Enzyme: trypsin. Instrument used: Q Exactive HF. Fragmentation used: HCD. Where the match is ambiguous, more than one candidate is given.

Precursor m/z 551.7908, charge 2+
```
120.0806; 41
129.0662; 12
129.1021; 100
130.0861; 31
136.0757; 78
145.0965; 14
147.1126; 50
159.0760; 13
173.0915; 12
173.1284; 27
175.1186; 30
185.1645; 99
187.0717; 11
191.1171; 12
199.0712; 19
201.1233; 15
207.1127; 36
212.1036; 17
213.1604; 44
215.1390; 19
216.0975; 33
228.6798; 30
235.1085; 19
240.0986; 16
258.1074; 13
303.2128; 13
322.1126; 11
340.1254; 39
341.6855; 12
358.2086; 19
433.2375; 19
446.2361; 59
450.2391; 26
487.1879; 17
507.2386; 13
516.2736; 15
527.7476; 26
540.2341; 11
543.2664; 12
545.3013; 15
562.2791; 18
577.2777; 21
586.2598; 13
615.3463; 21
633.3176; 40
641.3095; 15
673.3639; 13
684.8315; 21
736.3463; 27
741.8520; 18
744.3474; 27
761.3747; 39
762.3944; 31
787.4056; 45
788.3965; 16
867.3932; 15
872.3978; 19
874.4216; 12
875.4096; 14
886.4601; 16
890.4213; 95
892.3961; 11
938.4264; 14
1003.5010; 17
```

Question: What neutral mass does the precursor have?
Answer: From (m/z − 1.00728) × 2 we get 1101.567 Da.

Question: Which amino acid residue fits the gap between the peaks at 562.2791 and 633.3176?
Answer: The gap comes to 71.0385. The residue that fits is alanine (A), residue mass 71.0371.

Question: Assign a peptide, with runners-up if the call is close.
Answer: VLEQAEQSAK 99%

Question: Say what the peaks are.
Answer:
147.1126	y1
433.2375	y4
562.2791	y5
633.3176	y6
761.3747	y7
890.4213	y8
1003.5010	y9
213.1604	b2
129.1021	y1-H2O
130.0861	y1-NH3
201.1233	y2-NH3
744.3474	y7-NH3
872.3978	y8-H2O
185.1645	a2

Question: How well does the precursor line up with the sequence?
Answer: Referenced to the computed m/z of 551.7906, the error is +0.4 ppm.

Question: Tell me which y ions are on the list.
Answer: y1, y4, y5, y6, y7, y8 and y9.